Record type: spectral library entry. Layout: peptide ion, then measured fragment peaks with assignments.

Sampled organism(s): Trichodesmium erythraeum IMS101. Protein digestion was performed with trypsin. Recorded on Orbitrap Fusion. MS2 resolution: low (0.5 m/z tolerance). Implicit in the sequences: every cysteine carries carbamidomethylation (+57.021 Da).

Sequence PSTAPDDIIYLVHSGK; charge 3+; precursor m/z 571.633
136.10, 28% imm(Y)
157.10, 9% a2
159.18, 10%
185.13, 10% b2
217.22, 9%
225.15, 12%
237.13, 8%
245.21, 7%
249.22, 12%
268.16, 13% b3-18
277.14, 11%
286.16, 11% b3
291.19, 20% y3
328.12, 42%
329.17, 10%
339.22, 15%
357.19, 26% b4
358.22, 22%
389.27, 7%
399.19, 9% b8(2+)
402.28, 7% y7(2+)
410.22, 16% y4-18
413.23, 14%
425.20, 10%
428.26, 58% y4
429.23, 15% y4 iso1
441.19, 20%
443.17, 10%
467.20, 10%
512.22, 9%
513.28, 12%
516.27, 9%
527.31, 42% y5
528.33, 13% y5 iso1
554.32, 9%
556.24, 8%
558.30, 8%
569.22, 14% b6
600.32, 10%
615.30, 11%
638.25, 8%
640.36, 47% y6
641.38, 14% y6 iso1
648.25, 9%
650.39, 22%
666.26, 16% b7-18
684.28, 65% b7
685.27, 21% b7 iso1
720.39, 7%
738.39, 14%
739.34, 10%
761.35, 10%
762.38, 13%
769.33, 7% a8
779.35, 16% b8-18
785.38, 12% y7-18
797.33, 27% b8
798.34, 7% b8 iso1
803.42, 100% y7
804.38, 41% y7 iso1
859.44, 11%
860.42, 8%
916.50, 33% y8
917.46, 14% y8 iso1
Chance of being right: 99%